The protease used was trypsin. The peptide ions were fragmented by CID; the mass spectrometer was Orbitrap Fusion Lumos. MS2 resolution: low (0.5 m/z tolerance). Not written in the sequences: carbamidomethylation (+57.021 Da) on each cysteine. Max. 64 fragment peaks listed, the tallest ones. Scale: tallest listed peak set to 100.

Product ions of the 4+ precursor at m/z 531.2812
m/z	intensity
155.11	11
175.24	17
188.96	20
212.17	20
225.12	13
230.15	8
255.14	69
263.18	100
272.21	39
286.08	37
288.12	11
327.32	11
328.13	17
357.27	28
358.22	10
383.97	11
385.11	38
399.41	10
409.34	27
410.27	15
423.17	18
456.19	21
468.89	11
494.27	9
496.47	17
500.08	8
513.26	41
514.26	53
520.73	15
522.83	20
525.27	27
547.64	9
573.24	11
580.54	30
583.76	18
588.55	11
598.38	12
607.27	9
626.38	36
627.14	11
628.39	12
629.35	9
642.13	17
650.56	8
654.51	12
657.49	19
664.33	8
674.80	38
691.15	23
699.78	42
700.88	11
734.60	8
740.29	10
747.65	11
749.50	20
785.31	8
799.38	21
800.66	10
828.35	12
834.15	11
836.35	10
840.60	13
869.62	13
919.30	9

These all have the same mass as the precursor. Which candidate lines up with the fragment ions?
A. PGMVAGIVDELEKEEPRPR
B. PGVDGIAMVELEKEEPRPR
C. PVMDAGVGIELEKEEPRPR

PGMVAGIVDELEKEEPRPR, labeled A. Matched fragment ions of the b and y series: 22 for A, 15 for B and 15 for C.

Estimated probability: 0.99
Matched peaks:
  155.11 b2
  255.14 y2-NH3
  263.18 y4 2+
  272.21 y2
  286.08 b3
  385.11 b4
  456.19 b5
  513.26 b6
  520.73 y8 2+
  525.27 y4
  626.38 b7
  699.78 y11 2+
  799.38 b15 2+
  834.15 y14 2+
  869.62 y15 2+